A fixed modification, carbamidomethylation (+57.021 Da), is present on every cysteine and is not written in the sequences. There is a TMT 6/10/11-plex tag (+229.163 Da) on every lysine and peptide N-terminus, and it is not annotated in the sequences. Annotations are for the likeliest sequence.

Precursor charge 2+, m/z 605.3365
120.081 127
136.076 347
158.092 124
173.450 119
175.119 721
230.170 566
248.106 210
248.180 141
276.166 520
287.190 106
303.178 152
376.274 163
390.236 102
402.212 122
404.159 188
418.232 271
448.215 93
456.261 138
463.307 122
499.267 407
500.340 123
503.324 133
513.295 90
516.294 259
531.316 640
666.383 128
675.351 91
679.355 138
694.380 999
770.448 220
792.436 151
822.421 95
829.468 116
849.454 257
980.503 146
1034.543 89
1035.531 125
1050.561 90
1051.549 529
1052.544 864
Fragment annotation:
175.119,y1
516.294,y4
679.355,y5
792.436,y6
287.190,b1
418.232,b2
531.316,b3
694.380,b4
158.092,y1-NH3
402.212,y3-NH3
499.267,y4-NH3
390.236,a2
503.324,a3
666.383,a4
120.081,immonium F
136.076,immonium Y
230.170,intact tag
Candidates:
#1 GMIYPPFR - 0.99
Formula: C55[13C]4H89N12[15N]O12S | Theoretical neutral mass: 1208.6579 Da | Explained intensity: 53% | Bonds covered: 5 of 7 | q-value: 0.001 | Measured neutral mass: 1208.658 Da

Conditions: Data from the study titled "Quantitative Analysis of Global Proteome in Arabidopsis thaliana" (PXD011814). The origin of the sample is Arabidopsis thaliana. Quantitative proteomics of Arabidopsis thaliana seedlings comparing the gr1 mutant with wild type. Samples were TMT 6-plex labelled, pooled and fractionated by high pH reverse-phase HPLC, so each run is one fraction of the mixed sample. Recorded for this sample: material: seedling. Protein digestion was performed with trypsin. Mass spectrometer Q Exactive, fragmentation HCD.